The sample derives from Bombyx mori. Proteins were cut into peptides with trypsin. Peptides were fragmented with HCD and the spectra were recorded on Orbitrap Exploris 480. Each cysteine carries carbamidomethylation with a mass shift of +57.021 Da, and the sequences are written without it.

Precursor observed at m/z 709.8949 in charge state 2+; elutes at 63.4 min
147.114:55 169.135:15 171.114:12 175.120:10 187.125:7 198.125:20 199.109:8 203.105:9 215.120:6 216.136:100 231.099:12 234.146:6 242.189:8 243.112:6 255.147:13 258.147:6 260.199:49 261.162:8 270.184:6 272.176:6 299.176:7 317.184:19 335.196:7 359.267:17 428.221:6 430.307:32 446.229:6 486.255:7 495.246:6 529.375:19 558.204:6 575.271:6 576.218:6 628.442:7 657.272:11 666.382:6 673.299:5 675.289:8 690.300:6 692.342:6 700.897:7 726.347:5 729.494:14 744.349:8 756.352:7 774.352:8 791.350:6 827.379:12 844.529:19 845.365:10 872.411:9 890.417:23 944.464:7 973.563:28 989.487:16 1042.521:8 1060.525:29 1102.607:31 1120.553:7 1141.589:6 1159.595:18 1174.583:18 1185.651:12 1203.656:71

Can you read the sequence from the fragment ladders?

Neutral mass 1417.775 Da (precursor m/z 709.8949, 2+).

y series, read from the C-terminus, beginning at water plus a proton (19.018):
y1 147.114: +128.096 = K
y2 260.199: +113.085 = L/I
y3 359.267: +99.068 = V
y4 430.307: +71.040 = A
y5 529.375: +99.068 = V
y6 628.442: +99.067 = V
y7 729.494: +101.052 = T
y9 973.563: +244.069 = tentatively D + E, or M(+15.99) + P, order unknown
y10 1102.607: +129.044 = E
y11 1203.656: +101.049 = T
Gap from the last y ion to MH+: 215.13 = tentatively K + S, order unknown

Stepping through the b ions from the N-terminus, beginning from a proton (1.007):
b2 216.136: +215.129 = tentatively K + S, order unknown
b3 317.184: +101.048 = T
b4 446.229: +129.045 = E
b5 575.271: +129.042 = E
b6 690.300: +115.029 = D
b7 791.350: +101.050 = T
b8 890.417: +99.067 = V
b9 989.487: +99.070 = V
b10 1060.525: +71.038 = A
b11 1159.595: +99.070 = V
The whole peptide (MH+ - H2O) lies 241.18 above the last b ion, matching tentatively K + L/I, order unknown

Partial sequence: [215.129]TEEDTVVAVLK. L = Leu or Ile.

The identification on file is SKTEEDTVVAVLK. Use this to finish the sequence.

215.129: SK, 215.127 by calculation
Peptide mass: 1417.766 Da (calculated).

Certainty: almost certain
Assigned peaks: 147.114 -> y1; 171.114 -> internal VA; 198.125 -> b2-H2O; 199.109 -> b2-NH3; 203.105 -> internal TE-CO; 216.136 -> b2; 231.099 -> internal TE; 242.189 -> y2-H2O; 260.199 -> y2; 270.184 -> internal VVA; 299.176 -> b3-H2O; 317.184 -> b3; 359.267 -> y3; 428.221 -> b4-H2O; 430.307 -> y4; 446.229 -> b4; 495.246 -> b9^2; 529.375 -> y5; 575.271 -> b5; 628.442 -> y6; 666.382 -> y12^2; 690.300 -> b6; 700.897 -> prec-H2O^2; 729.494 -> y7; 791.350 -> b7; 872.411 -> b8-H2O; 890.417 -> b8; 973.563 -> y9; 989.487 -> b9; 1042.521 -> b10-H2O; 1060.525 -> b10; 1102.607 -> y10; 1141.589 -> b11-H2O; 1159.595 -> b11; 1185.651 -> y11-H2O; 1203.656 -> y11